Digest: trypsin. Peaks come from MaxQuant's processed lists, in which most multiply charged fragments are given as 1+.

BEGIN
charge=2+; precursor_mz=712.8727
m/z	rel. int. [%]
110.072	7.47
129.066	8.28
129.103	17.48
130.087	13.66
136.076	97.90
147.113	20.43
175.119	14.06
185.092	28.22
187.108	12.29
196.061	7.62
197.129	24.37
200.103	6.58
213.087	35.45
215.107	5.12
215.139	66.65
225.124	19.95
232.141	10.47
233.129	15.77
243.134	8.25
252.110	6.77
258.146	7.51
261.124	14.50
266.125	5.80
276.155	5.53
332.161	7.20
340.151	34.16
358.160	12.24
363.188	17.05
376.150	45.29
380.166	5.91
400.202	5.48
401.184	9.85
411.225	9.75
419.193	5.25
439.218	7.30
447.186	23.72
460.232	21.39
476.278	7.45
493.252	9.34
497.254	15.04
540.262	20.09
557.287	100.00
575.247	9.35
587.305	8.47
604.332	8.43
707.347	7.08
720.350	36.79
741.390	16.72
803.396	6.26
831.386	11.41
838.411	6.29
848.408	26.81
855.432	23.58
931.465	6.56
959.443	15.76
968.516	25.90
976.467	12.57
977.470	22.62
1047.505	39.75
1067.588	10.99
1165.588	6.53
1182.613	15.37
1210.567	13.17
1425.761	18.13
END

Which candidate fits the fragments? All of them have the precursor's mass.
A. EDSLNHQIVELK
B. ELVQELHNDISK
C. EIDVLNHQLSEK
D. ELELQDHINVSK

EIDVLNHQLSEK (C). Count of matched b and y ions: 1 for A, 3 for B, 11 for C and 3 for D.

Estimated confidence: 0.99
Fragment annotation:
  110.072 imm(H)
  129.103 y1-H2O+
  130.087 y1-NH3+
  147.113 y1+
  215.139 a2+
  225.124 b2-H2O+
  243.134 b2+
  258.146 y2-H2O+
  276.155 y2+
  340.151 b3-H2O+
  358.160 b3+
  363.188 y3+
  380.166 NHQ internal
  439.218 b4-H2O+
  493.252 LNHQ internal
  587.305 y5-NH3+
  604.332 y5+
  741.390 y6+
  838.411 y7-NH3+
  855.432 y7+
  931.465 b8-H2O+
  968.516 y8+
  1067.588 y9+
  1165.588 y10-NH3+
  1182.613 y10+